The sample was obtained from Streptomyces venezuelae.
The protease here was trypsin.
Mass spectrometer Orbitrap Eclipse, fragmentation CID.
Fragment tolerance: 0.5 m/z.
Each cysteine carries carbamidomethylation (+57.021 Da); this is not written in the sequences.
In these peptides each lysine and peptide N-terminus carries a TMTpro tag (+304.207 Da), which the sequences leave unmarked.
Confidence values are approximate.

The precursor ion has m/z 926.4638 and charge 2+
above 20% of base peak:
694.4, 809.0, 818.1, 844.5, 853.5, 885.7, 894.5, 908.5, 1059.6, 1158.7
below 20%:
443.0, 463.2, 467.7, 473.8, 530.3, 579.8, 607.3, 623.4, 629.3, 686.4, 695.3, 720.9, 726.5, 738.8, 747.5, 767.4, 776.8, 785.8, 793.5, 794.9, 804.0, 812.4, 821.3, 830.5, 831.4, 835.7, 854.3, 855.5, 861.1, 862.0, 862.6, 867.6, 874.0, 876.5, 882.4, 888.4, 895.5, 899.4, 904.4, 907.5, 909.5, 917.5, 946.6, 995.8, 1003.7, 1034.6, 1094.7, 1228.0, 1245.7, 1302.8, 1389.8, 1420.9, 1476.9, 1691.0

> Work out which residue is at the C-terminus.
Glutamine, Q.

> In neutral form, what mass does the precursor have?
1850.913 Da, the result of (m/z minus 1.00728) times 2.

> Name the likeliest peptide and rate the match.
TM[Oxidation]GHAGAIVSGSSGTAQ
Posterior probability: 0.98
Other contenders: none

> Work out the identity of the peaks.
- 463.2: y5
- 607.3: y7
- 694.4: y8
- 793.5: y9
- 1034.6: y12
- 747.5: b4
- 946.6: b7
- 1059.6: b8
- 530.3: b8++
- 1158.7: b9
- 1245.7: b10
- 1302.8: b11
- 1389.8: b12
- 1476.9: b13
- 818.1: b15++
- 853.5: b16++
- 888.4: y10-H2O
- 809.0: b15-H2O++
- 844.5: b16-H2O++
- 917.5: p-H2O++
- 695.3: y8 iso1

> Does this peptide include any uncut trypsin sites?
No missed cleavages.

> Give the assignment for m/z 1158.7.
m/z: 1158.7 | Ion: b9 | Description: the first 9 residues (TMGHAGAIV), charge 1+

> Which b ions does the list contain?
b4, b7, b8, b9, b10, b11, b12, b13, b15 and b16.